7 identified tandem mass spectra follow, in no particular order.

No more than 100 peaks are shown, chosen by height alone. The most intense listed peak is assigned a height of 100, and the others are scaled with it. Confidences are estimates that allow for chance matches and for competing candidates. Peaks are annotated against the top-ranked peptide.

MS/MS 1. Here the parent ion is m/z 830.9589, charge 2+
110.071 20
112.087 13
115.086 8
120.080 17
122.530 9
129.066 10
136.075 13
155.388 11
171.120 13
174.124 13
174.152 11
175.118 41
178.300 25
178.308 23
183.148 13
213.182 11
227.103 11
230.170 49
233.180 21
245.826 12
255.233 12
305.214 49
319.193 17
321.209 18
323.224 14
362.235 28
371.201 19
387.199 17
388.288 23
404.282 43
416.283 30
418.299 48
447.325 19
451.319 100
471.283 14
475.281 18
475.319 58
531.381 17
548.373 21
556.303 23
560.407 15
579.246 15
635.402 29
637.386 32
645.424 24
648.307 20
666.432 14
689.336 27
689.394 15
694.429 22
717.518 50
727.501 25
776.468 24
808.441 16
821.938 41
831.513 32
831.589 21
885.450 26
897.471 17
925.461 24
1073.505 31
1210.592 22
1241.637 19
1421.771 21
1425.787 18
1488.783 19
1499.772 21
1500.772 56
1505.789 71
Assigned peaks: 305.214 (whole tag), 362.235 (b1), 447.325 (a2), 451.319 (y1), 475.319 (b2), 560.407 (a3), 637.386 (y3), 645.424 (b4), 776.468 (b5), 885.450 (y5), 897.471 (a6), 925.461 (b6), 1073.505 (y7), 1210.592 (b9)
Best match: [+304.2071]-GLLGMC[+45.9877]VGEK[+304.2071], very likely
Neutral mass: 1659.903 Da

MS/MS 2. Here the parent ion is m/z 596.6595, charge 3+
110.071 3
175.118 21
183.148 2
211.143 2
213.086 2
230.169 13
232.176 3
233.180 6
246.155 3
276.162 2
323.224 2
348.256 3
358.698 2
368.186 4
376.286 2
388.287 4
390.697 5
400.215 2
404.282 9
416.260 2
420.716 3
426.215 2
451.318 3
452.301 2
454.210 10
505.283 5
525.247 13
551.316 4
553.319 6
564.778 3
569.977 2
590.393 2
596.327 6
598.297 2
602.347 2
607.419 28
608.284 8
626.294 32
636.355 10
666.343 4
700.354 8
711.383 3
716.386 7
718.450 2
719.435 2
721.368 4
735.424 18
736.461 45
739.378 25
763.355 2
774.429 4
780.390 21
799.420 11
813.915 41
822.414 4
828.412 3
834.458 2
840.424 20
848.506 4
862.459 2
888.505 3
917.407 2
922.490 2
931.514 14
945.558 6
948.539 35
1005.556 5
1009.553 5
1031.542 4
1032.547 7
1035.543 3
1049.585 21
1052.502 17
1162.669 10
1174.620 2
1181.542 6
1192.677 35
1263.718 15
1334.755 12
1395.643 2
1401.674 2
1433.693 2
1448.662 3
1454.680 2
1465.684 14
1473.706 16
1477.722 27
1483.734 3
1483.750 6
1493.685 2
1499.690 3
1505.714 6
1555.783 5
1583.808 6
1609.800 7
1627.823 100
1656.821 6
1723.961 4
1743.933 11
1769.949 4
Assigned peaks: 175.118 (y1), 213.086 (int. PD), 426.215 (a1), 454.210 (b1), 525.247 (b2), 590.393 (y2-17), 598.297 (a3), 607.419 (y2), 608.284 (b3-18), 626.294 (b3), 711.383 (a4), 718.450 (y3-18), 719.435 (y3-17), 721.368 (b4-18), 736.461 (y3), 739.378 (b4), 774.429 (int. PDEK[+304.2071]), 822.414 (b5-18), 834.458 (y4-17), 840.424 (b5), 931.514 (y5-17), 948.539 (y5), 1049.585 (y6), 1052.502 (b7), 1162.669 (y7), 1181.542 (b8), 1263.718 (y8), 1334.755 (y9)
Best match: [+304.2071]-C[+45.9877]ATITPDEK[+304.2071]R, very likely
Neutral mass: 1786.957 Da

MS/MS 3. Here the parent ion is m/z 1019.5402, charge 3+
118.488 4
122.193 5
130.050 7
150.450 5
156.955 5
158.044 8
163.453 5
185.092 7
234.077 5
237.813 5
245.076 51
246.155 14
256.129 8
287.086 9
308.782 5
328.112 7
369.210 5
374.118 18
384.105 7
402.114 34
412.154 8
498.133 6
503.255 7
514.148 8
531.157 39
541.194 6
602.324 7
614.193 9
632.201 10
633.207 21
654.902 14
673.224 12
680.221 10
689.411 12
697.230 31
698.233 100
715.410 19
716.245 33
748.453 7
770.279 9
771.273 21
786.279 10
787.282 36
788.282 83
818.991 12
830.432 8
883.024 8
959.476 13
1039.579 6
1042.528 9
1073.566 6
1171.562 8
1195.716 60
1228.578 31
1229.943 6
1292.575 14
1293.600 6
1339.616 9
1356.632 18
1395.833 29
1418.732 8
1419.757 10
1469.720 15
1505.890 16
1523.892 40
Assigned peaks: 246.155 (y2), 503.255 (y4), 602.324 (y5), 654.902 (b6^2+), 689.411 (b7-18^2+), 715.410 (y6), 818.991 (b9^2+), 830.432 (y7), 883.024 (b10^2+), 959.476 (y8), 1171.562 (y10-64), 1195.716 (b5), 1228.578 (y11-64), 1292.575 (y11), 1356.632 (y12-64), 1395.833 (b7), 1469.720 (y13-64), 1505.890 (b8-18), 1523.892 (b8)
Best match: (tmtpro)-K(tmtpro)LETDISQIQGEM(ox)EDIVQEAR, near certain
Error: -0.2 ppm; Neutral mass: 3055.599 Da

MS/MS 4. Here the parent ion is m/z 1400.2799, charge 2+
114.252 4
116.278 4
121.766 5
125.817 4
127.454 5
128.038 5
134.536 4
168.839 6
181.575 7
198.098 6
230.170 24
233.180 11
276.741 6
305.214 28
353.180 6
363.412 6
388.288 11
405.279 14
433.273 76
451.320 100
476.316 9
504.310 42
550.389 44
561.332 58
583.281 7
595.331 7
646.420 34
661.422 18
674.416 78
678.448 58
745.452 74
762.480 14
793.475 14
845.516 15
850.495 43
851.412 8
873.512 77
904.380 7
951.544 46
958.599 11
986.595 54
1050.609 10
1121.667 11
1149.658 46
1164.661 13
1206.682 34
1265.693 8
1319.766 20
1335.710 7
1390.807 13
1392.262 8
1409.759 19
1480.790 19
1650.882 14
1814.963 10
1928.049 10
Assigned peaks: 305.214 (whole tag), 405.279 (a1), 433.273 (b1), 451.320 (y1), 476.316 (a2), 504.310 (b2), 550.389 (y2), 561.332 (b3), 646.420 (a4), 661.422 (y3-17), 674.416 (b4), 678.448 (y3), 745.452 (b5), 793.475 (y4), 845.516 (a6), 850.495 (y5), 873.512 (b6), 951.544 (y6), 958.599 (a7), 986.595 (b7), 1050.609 (y7), 1121.667 (a8), 1149.658 (b8), 1164.661 (y8), 1206.682 (b9), 1265.693 (y9), 1319.766 (b10), 1335.710 (y10-17), 1390.807 (b11), 1409.759 (y11), 1480.790 (y12)
Best match: (tmtpro)-QAGIAQLYGIAGSTNVTGDQVK(tmtpro), near certain
Error: +1.0 ppm; Neutral mass: 2798.545 Da

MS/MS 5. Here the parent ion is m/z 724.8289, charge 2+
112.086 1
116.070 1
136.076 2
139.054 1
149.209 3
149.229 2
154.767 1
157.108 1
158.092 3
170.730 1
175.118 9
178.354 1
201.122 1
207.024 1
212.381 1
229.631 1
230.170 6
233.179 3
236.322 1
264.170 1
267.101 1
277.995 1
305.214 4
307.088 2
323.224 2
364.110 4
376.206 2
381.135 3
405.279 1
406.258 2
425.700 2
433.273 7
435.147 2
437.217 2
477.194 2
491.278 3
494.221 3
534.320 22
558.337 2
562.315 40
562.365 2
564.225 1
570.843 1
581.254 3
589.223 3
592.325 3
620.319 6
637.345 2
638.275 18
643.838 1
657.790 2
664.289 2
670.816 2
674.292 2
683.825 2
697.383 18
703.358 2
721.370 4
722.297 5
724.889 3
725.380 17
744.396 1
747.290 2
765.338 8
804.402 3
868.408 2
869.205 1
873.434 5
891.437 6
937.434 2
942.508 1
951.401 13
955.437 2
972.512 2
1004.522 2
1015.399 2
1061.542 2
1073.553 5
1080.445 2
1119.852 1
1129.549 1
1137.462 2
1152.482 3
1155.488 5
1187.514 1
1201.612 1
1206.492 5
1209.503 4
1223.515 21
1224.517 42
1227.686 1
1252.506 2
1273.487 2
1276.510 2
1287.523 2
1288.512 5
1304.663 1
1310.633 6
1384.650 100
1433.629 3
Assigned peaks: 112.086 (imm. R-17), 157.108 (y1-18), 158.092 (y1-17), 175.118 (y1), 305.214 (whole tag), 307.088 (y2-17), 364.110 (y3-17), 381.135 (y3), 406.258 (a1), 477.194 (y4-17), 491.278 (b2), 494.221 (y4), 564.225 (y5-17), 581.254 (y5), 592.325 (a3), 620.319 (b3), 664.289 (y6-64), 703.358 (b4-18), 721.370 (b4), 765.338 (y7-64), 804.402 (b5-64), 868.408 (b5), 891.437 (b6-64), 937.434 (b6-18), 951.401 (y9-64), 955.437 (b6), 1004.522 (b7-64), 1015.399 (y9), 1061.542 (b8-64)
Best match: [+304.2071]-EGETM[+15.9949]SLGC[+45.9877]R, very likely
Neutral mass: 1447.643 Da

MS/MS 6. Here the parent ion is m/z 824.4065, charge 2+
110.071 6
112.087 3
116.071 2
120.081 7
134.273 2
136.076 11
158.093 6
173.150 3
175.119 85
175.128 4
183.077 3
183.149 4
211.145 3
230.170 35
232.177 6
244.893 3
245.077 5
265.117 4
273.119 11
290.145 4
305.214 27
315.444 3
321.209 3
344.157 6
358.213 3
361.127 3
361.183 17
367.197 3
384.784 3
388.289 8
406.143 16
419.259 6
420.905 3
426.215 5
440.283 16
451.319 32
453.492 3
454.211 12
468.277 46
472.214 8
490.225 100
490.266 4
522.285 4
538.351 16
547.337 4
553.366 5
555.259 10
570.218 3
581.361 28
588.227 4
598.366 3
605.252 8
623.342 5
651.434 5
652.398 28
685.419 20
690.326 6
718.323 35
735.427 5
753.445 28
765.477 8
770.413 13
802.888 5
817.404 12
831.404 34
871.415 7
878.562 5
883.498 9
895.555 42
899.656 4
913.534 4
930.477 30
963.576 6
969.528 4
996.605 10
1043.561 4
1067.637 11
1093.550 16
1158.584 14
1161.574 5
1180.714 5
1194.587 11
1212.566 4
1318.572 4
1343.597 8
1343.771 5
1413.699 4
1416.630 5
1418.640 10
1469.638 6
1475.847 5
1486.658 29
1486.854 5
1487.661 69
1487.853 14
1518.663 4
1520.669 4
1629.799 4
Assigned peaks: 112.087 (imm. R-17), 136.076 (imm. Y), 158.093 (y1-17), 175.119 (y1), 273.119 (y2-17), 290.145 (y2), 305.214 (whole tag), 344.157 (y3-17), 361.183 (y3), 426.215 (a1), 454.211 (b1), 472.214 (y4-18), 490.225 (y4), 555.259 (b2), 588.227 (y5-17), 605.252 (y5), 690.326 (a3), 718.323 (b3), 817.404 (y7), 831.404 (b4), 930.477 (b5), 1043.561 (b6), 1093.550 (y9), 1158.584 (b7)
Best match: [+304.2071]-C[+45.9877]TYLVLDEADR, very likely
Neutral mass: 1646.798 Da

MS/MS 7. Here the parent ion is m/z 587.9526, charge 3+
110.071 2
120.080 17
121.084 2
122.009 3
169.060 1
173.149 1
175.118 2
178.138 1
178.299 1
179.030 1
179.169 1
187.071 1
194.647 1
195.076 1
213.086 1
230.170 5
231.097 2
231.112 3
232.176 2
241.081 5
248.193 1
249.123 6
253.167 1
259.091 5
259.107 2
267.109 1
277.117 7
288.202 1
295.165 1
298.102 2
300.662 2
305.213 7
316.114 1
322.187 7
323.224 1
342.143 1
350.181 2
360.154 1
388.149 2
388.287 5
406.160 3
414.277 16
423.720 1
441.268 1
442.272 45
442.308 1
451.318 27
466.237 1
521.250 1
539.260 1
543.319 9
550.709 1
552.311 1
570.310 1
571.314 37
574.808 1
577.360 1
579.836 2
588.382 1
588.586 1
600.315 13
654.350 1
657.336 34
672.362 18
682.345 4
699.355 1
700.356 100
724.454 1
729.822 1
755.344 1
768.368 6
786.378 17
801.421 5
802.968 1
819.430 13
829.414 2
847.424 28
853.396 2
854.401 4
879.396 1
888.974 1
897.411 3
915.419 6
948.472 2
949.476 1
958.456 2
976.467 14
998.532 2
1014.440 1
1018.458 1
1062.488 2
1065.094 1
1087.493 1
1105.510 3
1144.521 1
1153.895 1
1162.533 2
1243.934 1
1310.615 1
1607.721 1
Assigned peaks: 110.071 (imm. H), 120.080 (imm. F), 121.084 (imm. F isotope), 169.060 (int. EG-18), 187.071 (int. EG), 231.097 (int. EE-28), 241.081 (int. EE-18), 249.123 (int. EF-28), 259.091 (int. EE), 259.107 (int. EF-18), 277.117 (int. EF), 298.102 (int. EEG-18), 300.662 (y2^2+), 305.213 (whole tag), 316.114 (int. EEG), 388.149 (int. EEF-18), 406.160 (int. EEF), 414.277 (a1), 442.272 (b1), 451.318 (y1), 543.319 (a2), 571.314 (b2), 600.315 (y2), 657.336 (y3), 672.362 (a3), 682.345 (b3-18), 700.356 (b3), 768.368 (y4-18), 786.378 (y4), 819.430 (a4), 829.414 (b4-18), 847.424 (b4), 897.411 (y5-18), 915.419 (y5), 948.472 (a5), 949.476 (a5 isotope), 958.456 (b5-18), 976.467 (b5), 1062.488 (y6), 1087.493 (b6-18), 1105.510 (b6), 1144.521 (b7-18), 1162.533 (b7)
Best match: [+304.2071]-HEEFEEGC[+45.9877]K[+304.2071], very likely
Neutral mass: 1760.836 Da

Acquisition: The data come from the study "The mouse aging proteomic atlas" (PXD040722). Taxonomy: Mus musculus. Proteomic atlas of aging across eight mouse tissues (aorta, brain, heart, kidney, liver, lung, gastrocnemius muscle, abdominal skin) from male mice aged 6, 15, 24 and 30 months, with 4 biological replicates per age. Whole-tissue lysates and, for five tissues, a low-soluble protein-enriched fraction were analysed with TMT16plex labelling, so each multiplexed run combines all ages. Enzyme used for proteolysis: trypsin. Mass spectrometer: Orbitrap Fusion Lumos.